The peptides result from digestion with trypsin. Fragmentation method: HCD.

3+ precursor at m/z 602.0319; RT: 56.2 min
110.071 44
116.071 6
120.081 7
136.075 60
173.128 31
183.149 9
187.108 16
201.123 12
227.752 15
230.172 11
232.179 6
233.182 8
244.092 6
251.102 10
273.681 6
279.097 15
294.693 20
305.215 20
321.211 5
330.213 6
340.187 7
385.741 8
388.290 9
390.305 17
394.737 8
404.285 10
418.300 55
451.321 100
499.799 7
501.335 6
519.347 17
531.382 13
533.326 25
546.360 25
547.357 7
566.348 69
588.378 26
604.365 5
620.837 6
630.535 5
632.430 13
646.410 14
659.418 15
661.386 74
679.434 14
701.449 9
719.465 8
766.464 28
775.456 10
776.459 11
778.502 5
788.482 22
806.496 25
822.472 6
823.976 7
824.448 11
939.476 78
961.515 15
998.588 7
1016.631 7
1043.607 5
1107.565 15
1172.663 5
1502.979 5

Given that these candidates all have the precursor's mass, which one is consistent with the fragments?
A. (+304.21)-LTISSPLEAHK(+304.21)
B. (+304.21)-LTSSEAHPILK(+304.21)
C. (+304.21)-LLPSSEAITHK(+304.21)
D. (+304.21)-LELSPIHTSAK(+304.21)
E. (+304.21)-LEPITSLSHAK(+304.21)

Result: A, (+304.21)-LTISSPLEAHK(+304.21). b and y ion matches: 15 for A, 4 for B, 5 for C, 2 for D and 4 for E.

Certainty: 0.99
Marked peaks: 451.321 y1; 418.300 b1; 110.071 imm(H); 588.378 y2; 806.496 b5; 788.482 b5-H2O; 305.215 cleaved tag; 294.693 y2 2+; 519.347 b2; 390.305 a1; 659.418 y3; 632.430 b3; 701.449 b4-H2O; 719.465 b4; 394.737 y4 2+; 340.187 int PLE; 499.799 y6 2+; 1016.631 b7; 998.588 y6; 330.213 y3 2+; 501.335 b2-H2O; 778.502 a5; 1172.663 y8